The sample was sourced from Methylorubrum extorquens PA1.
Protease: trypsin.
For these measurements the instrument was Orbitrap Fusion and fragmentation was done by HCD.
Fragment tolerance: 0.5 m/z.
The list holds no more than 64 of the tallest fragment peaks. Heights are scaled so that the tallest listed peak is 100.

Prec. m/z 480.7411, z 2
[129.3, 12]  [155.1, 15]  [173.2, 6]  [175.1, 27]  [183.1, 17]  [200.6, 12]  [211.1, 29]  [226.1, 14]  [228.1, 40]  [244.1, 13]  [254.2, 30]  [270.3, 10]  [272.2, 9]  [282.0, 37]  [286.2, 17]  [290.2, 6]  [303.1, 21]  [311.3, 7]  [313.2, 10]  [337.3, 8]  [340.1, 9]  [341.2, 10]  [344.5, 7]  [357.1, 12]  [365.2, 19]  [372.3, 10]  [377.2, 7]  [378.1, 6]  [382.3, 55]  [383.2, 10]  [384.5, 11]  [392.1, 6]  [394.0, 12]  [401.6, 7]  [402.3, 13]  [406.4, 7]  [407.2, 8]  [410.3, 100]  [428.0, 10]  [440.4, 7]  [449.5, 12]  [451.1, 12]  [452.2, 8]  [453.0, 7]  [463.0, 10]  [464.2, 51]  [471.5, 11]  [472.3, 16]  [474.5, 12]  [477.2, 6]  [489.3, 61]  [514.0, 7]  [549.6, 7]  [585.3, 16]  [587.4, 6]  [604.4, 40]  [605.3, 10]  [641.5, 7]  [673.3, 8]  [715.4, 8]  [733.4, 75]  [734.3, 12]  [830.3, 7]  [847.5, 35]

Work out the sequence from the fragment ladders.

The precursor's neutral mass is 959.468 Da, given m/z 480.7411 and charge 2+.

Reading from the C-terminal end, the y series starts at water plus a proton (19.018):
y1 175.1: +156.1 = R
y2 303.1: +128.0 = K/Q
y3 402.3: +99.2 = V
y4 489.3: +87.0 = S
y5 604.4: +115.1 = D
y6 733.4: +129.0 = E
y7 847.5: +114.1 = N
The last y ion falls 113.0 short of MH+, which corresponds to L/I

From a start of one proton (1.007), the b ions read from the N-terminal end:
b2 228.1: +227.1 = a gap that fits A + R, or K/Q + V, or L/I + N (order open)
b3 357.1: +129.0 = E

The matched sequence, LNEDSVQR, has a theoretical mass of 959.467 Da. Telling L from I or K from Q takes more than these masses.

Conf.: 0.99
Interpreted peaks:
| m/z | ion |
|---|---|
| 175.1 | y1 |
| 303.1 | y2 |
| 402.3 | y3 |
| 489.3 | y4 |
| 604.4 | y5 |
| 733.4 | y6 |
| 847.5 | y7 |
| 228.1 | b2 |
| 357.1 | b3 |
| 286.2 | y2-NH3 |
| 587.4 | y5-NH3 |
| 715.4 | y6-H2O |
| 830.3 | y7-NH3 |
| 211.1 | b2-NH3 |
| 340.1 | b3-NH3 |
| 641.5 | b6-NH3 |
| 605.3 | y5 M+1 |
| 734.3 | y6 M+1 |